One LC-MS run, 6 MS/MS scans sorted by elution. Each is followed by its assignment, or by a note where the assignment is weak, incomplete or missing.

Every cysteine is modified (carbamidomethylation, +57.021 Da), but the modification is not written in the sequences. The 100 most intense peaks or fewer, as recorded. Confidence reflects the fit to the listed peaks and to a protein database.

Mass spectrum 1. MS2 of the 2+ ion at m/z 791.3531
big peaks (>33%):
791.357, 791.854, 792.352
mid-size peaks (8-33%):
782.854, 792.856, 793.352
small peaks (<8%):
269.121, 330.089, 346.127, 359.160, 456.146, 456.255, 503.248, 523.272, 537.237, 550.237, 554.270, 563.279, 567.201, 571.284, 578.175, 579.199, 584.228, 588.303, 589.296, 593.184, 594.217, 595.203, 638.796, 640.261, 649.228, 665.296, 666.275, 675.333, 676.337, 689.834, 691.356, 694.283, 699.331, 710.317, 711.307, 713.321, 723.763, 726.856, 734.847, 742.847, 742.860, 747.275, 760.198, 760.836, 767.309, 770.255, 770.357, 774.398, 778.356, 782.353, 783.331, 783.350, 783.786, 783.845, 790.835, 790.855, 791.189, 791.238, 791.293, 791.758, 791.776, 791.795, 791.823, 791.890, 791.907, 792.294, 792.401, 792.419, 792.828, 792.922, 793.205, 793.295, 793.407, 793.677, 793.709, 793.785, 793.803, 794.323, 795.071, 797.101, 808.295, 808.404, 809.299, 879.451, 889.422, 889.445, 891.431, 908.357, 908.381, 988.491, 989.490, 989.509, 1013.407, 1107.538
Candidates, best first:
1. D[-18.0106]SSGQHVDVSPTSQR (confidence 80%)
2. DS[-18.0106]SGQHVDVSPTSQR (confidence 5%)
Ions assigned under the best match:
554.270 → y10-H2O++
563.279 → y10++
588.303 → y5+
594.217 → b6+
675.333 → y6+
676.337 → y6+ 13C
699.331 → y13++
742.847 → y14++
774.398 → y7+
782.353 → parent-H2O++
791.357 → parent++
889.422 → y8+
988.491 → y9+
989.490 → y9+ 13C
1107.538 → y10-H2O+

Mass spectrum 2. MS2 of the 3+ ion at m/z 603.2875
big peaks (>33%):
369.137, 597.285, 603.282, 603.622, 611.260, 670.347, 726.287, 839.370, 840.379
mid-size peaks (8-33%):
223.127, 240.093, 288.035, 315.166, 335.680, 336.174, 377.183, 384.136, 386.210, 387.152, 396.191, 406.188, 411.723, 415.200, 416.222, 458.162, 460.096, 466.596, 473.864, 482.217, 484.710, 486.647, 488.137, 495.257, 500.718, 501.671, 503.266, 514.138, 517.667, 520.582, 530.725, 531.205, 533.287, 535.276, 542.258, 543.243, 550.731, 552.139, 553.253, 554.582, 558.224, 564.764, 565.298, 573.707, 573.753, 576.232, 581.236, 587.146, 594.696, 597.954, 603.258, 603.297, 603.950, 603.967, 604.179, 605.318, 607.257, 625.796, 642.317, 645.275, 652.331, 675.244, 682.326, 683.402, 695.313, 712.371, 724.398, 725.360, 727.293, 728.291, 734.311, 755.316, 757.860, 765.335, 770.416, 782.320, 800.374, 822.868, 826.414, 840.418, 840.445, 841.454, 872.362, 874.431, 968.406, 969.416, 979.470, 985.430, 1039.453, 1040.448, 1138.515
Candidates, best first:
1. QEELEDLE[-18.0106]AVHKEEK (confidence 25%)
2. QEELED[-18.0106]LEAVHKEEK (confidence 20%)
3. QE[-18.0106]ELEDLEAVHKEEK (confidence 15%)
4. QEELE[-18.0106]DLEAVHKEEK (confidence 15%)
Ions assigned under the best match:
240.093 → b2-H2O+
335.680 → y5++
369.137 → b3-H2O+
387.152 → b3+
411.723 → y7-H2O++
482.217 → b4-H2O+
533.287 → y4+
597.285 → parent-H2O+++
611.260 → b5-H2O+
652.331 → y5-H2O+
670.347 → y5+
726.287 → b6-H2O+
727.293 → b6-H2O+ 13C
728.291 → b6-H2O+ 13C2
757.860 → b13-H2O++
822.868 → b14-NH3++
839.370 → b7-H2O+
840.379 → b7-H2O+ 13C
840.418 → y14++
840.445 → y7+
968.406 → b8+
969.416 → b8+ 13C
1039.453 → b9+
1040.448 → b9+ 13C
1138.515 → b10+

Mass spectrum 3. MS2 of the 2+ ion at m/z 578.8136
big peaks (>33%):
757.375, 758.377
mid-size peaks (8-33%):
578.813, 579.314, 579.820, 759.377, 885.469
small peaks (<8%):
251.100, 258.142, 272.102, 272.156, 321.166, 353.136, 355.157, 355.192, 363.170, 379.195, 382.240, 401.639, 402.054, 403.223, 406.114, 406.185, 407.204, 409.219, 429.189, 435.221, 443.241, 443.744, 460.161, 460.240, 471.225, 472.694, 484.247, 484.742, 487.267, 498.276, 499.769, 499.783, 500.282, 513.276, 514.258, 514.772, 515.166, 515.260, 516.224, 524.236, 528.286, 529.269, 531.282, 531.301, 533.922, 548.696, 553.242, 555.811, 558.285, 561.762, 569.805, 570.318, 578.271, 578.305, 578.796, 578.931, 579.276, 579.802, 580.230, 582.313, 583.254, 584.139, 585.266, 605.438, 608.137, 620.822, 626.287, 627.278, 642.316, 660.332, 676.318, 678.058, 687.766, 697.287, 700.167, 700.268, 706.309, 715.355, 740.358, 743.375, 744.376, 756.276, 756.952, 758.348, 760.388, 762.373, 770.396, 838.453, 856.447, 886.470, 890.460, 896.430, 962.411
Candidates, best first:
1. TGLKPEQVER (confidence 99%)
Cleavage: one end was not made by the enzyme; Stretches of unproven order: V8-R10
Ions assigned:
272.156 → b3+
355.157 → int. PEQ
355.192 → int. KPE
379.195 → y6++
382.240 → b4-H2O+
403.223 → y3+
443.241 → y7++
443.744 → y7++ 13C
499.783 → y8++
500.282 → y8++ 13C
513.276 → y4-H2O+
514.258 → y4-NH3+
528.286 → y9++
531.282 → y4+
569.805 → parent-H2O++
570.318 → parent-NH3++
578.813 → parent++
579.314 → parent++ 13C
579.820 → parent++ 13C2
642.316 → y5-H2O+
660.332 → y5+
740.358 → y6-NH3+
757.375 → y6+
758.377 → y6+ 13C
759.377 → y6+ 13C2
885.469 → y7+
886.470 → y7+ 13C

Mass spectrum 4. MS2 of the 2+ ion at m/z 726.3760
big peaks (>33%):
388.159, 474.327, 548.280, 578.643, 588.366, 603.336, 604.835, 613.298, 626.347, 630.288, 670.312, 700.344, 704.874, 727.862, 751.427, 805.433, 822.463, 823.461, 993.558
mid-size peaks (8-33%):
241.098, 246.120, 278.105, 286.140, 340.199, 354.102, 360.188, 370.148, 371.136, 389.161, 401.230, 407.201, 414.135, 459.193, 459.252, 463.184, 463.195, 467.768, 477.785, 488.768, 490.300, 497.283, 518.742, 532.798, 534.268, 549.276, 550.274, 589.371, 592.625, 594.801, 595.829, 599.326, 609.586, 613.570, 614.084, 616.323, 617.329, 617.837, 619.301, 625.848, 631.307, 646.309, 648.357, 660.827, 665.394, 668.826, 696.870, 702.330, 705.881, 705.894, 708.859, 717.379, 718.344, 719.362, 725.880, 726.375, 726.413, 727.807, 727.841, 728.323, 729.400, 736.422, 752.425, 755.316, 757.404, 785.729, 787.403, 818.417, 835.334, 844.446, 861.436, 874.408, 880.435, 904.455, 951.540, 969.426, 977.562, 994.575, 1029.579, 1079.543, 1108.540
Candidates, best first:
1. NSWAK[+43.0058]AYNTLIK (confidence 90%)
Stretches of unproven order: N1-S2, T9-K12
Ions assigned:
370.148 → b3-H2O+
371.136 → b3-NH3+
388.159 → b3+
389.161 → b3+ 13C
459.193 → b4+
474.327 → y4+
488.768 → y8-NH3++
497.283 → y8++
532.798 → y9++
588.366 → y5+
589.371 → y5+ 13C
625.848 → y10++
630.288 → b5+
717.379 → parent-H2O++
726.375 → parent++
751.427 → y6+
752.425 → y6+ 13C
805.433 → y7-NH3+
822.463 → y7+
823.461 → y7+ 13C
993.558 → y8+

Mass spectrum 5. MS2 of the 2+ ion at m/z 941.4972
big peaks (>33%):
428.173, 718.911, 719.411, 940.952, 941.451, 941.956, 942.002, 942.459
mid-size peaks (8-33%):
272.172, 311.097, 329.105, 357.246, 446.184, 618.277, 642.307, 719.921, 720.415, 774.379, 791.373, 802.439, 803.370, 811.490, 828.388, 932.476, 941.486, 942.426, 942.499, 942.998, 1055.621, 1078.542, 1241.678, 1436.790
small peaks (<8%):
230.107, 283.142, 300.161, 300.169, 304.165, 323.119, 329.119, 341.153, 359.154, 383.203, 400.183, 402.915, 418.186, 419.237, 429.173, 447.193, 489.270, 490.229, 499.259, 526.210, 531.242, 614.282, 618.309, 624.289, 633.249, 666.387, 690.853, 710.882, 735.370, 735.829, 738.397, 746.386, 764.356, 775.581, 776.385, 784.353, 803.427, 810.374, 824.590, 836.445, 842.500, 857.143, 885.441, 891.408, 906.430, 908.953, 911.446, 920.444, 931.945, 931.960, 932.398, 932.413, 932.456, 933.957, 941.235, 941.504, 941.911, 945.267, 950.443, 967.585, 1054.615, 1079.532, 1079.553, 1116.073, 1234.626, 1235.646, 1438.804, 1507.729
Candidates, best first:
1. GDSSVPVWSGVNIAGVPLK (confidence 90%)
Cleavage: one end was not made by the enzyme; Stretches of unproven order: G1-V5, P6-V7, G10-V11, N12-V16, P17-K19
Ions assigned:
329.105 → b4-H2O+
357.246 → y3+
383.203 → int. PVW
418.186 → a5+
428.173 → b5-H2O+
429.173 → b5-H2O+ 13C
446.184 → b5+
624.289 → b7-H2O+
642.307 → b7+
718.911 → y14++
719.411 → y14++ 13C
810.374 → b8-H2O+
811.490 → y8+
828.388 → b8+
941.504 → parent++
967.585 → y10+
1054.615 → y11+
1055.621 → y11+ 13C
1507.729 → b16-H2O+

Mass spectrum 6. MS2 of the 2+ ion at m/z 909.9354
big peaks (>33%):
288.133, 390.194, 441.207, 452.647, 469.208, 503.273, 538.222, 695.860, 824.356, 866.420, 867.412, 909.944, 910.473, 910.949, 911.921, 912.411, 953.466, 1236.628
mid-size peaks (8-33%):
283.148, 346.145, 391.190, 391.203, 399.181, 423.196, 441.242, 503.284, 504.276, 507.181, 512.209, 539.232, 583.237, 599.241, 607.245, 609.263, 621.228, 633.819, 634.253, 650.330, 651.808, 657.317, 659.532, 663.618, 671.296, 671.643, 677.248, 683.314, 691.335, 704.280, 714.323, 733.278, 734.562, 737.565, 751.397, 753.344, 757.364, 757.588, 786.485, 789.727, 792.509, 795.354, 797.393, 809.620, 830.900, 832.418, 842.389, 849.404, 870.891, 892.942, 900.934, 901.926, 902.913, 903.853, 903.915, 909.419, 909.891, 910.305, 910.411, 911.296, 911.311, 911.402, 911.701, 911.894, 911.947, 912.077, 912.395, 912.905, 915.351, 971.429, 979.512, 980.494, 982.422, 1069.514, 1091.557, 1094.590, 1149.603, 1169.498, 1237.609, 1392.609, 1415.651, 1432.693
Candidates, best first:
1. ASFYNSGLLDTFIGEGK (confidence 99%)
Cleavage: one end was not made by the enzyme; Stretches of unproven order: A1-S2, G7-L8, T11-F12, G14-K17
Ions assigned:
288.133 → b3-H2O+
390.194 → y4+
469.208 → b4+
503.284 → y5+
512.209 → int. SFYN
583.237 → b5+
751.397 → y7+
757.364 → y14++
830.900 → y15++
849.404 → y8-NH3+
866.420 → y8+
900.934 → parent-H2O++
909.944 → parent++
953.466 → b9+
979.512 → y9+
1149.603 → y11+
1236.628 → y12+

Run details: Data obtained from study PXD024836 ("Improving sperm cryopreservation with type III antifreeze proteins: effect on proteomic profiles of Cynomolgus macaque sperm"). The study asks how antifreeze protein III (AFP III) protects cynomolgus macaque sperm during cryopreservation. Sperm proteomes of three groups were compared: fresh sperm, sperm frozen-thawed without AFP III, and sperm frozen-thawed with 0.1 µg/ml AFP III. The proteins were cleaved with trypsin. MS/MS acquired on timsTOF Pro.